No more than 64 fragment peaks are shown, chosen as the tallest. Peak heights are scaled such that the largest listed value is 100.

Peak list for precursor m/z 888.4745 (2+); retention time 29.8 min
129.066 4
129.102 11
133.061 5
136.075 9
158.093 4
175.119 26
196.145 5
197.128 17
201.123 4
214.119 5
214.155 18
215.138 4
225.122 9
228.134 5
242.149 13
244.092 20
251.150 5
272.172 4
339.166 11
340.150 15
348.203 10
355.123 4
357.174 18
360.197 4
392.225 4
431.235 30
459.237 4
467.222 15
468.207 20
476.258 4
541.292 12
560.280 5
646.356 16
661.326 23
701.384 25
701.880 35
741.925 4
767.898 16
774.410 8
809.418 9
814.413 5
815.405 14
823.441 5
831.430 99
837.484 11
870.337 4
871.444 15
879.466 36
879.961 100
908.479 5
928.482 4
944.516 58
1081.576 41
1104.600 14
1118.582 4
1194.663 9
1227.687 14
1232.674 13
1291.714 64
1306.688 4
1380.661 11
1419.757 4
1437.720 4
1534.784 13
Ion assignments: 175.119 y1 +R; 360.197 y4 +GGA; 431.235 y5 +A; 560.280 y6 +E; 661.326 y7 +T; 774.410 y8 +I; 831.430 y9 +G; 944.516 y10 +L; 1081.576 y11 +H; 541.292 y11++; 1194.663 y12 +L; 1291.714 y13 +P; 646.356 y13++; 1419.757 y14 +Q; 1534.784 y15 +D; 767.898 y15++; 242.149 b2 +QI; 357.174 b3 +D; 158.093 y1-NH3; 701.384 y14-H2O++; 701.880 y14-NH3++; 225.122 b2-NH3; 339.166 b3-H2O; 340.150 b3-NH3; 467.222 b4-H2O; 468.207 b4-NH3; 814.413 b7-H2O; 815.405 b7-NH3; 928.482 b8-NH3; 214.155 a2; 879.466 parent-H2O++; 879.961 parent-NH3++; 129.066 internal AG; 197.128 internal IT-H2O; 215.138 internal IT; 244.092 internal DQ; 251.150 internal LH; 348.203 internal PLH; 476.258 internal QPLH
Candidates, best first:
* QIDQPLHLGITEAGGAR, 99%
Mods: none | Share of listed intensity explained: 83% | Bond coverage: 13 of 16 | Stretches of unproven order: Q1-I2, G14-A16

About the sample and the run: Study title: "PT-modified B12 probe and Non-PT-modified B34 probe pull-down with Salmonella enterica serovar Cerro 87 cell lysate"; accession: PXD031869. The sample under study is from Salmonella enterica subsp. enterica serovar Cerro. Recorded for this sample: strain: Cerro 87; material: cell lysate pull-down; medium: LB; treatment: PT-modified DNA probe B12 pull-down. Proteins were proteolysed with trypsin. The peptides were measured on Q Exactive.